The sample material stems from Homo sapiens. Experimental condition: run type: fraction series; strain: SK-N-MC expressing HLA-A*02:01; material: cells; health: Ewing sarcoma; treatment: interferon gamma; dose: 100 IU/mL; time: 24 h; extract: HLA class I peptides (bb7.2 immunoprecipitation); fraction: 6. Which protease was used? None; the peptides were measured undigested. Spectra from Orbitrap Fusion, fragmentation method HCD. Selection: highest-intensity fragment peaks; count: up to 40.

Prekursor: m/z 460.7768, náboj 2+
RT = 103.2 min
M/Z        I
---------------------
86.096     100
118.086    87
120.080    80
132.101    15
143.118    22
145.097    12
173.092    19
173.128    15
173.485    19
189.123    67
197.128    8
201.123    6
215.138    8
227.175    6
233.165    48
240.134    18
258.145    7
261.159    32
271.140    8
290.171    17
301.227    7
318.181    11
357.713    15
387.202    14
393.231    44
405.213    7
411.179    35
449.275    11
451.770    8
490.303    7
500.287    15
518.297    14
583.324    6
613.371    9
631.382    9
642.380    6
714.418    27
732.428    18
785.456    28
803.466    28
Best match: FLGSILTAV 98%
Elemental formula: C44H73N9O12 | Matched intensity: 80% | Observed mass: 919.539 Da | Order taken from the database: F1-L2
Fragment matches:
immonium L/I 86.096
y1 118.086
immonium F 120.080
y2 189.123
a2 233.165
b2 261.159
b8 803.466
b8-H2O 785.456
b7-H2O 714.418
internal TA 173.092
b7 732.428
internal LGS-H2O 240.134
y3 290.171
internal SI-CO 173.128
b5-H2O 500.287
b4-H2O 387.202
b5 518.297
internal TA-CO 145.097
b3 318.181
b6 631.382
b6-H2O 613.371
prec-H2O++ 451.770
internal LT-H2O 197.128
internal LT 215.138
a5 490.303
b4 405.213
internal LGS 258.145
internal SI 201.123
y7-H2O 642.380
internal IL 227.175